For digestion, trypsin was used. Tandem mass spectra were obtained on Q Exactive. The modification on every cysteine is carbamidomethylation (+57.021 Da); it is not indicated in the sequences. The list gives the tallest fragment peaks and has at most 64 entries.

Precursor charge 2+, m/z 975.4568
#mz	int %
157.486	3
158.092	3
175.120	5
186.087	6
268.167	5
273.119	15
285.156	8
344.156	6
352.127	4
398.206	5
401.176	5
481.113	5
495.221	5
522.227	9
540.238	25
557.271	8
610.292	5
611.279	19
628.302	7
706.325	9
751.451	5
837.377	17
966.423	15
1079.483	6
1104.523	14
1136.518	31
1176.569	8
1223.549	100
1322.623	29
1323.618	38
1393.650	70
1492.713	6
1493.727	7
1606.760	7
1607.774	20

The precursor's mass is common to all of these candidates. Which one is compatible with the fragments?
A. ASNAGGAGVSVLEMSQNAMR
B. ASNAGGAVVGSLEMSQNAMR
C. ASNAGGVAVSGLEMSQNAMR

Best fit: C
Matched b and y ions by option: 10 for A, 13 for B and 16 for C.

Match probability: 0.99
Fragment ions: 175.120 is y1 | 706.325 is y6 | 837.377 is y7 | 966.423 is y8 | 1079.483 is y9 | 1136.518 is y10 | 1223.549 is y11 | 1322.623 is y12 | 1393.650 is y13 | 1492.713 is y14 | 1606.760 is y16 | 273.119 is b3 | 344.156 is b4 | 401.176 is b5 | 557.271 is b7 | 628.302 is b8 | 158.092 is y1-NH3 | 540.238 is b7-NH3 | 610.292 is b8-H2O | 611.279 is b8-NH3 | 186.087 is internal NA | 285.156 is internal AGGV | 1323.618 is y12+i | 1493.727 is y14+i